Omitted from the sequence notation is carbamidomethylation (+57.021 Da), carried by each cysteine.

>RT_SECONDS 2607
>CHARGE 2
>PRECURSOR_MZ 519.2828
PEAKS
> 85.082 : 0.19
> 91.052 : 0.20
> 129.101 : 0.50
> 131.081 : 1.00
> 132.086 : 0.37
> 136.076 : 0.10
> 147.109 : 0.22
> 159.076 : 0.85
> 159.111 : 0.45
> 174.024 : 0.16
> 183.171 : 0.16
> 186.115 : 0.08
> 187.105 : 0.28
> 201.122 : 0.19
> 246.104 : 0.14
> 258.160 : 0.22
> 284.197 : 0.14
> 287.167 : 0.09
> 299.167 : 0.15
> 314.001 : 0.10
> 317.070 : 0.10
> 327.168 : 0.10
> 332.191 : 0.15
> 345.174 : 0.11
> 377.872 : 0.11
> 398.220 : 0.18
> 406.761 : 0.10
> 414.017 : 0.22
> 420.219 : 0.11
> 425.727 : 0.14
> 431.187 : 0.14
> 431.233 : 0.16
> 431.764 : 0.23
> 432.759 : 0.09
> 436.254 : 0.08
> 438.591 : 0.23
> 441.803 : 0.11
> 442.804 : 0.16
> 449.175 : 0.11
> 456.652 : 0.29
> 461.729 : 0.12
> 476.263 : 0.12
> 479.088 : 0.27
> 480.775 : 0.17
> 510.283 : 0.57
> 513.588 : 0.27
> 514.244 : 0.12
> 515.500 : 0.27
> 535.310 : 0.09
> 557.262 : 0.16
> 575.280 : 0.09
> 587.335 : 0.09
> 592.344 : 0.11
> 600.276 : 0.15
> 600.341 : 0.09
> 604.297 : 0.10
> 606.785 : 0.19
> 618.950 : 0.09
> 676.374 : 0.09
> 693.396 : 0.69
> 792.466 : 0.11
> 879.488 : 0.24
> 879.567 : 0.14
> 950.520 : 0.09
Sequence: SASVTFLGQK (near certain)
Calculated monoisotopic mass: 1036.5553 Da | Precursor error: -4.1 ppm | Intensity explained: 37% | Bond coverage: 6 of 9
Ions assigned: 131.081: a2 | 159.076: b2 | 693.396: y6 | 510.283: prec-H2O++ | 129.101: y1-H2O | 879.488: y8 | 332.191: y3 | 246.104: b3 | 592.344: y5 | 792.466: y7 | 345.174: b4 | 327.168: b4-H2O | 575.280: b6-H2O | 950.520: y9 | 676.374: y6-NH3

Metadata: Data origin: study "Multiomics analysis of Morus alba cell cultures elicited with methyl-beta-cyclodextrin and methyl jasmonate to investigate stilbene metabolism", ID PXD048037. Sample from Morus alba. Sample details: material: suspension culture cells; extract: total protein, phenol extraction, tryptic digest. Proteolytic enzyme: trypsin. The peptide ions were fragmented by CID; the mass spectrometer was 6550 iFunnel Q-TOF LC/MS.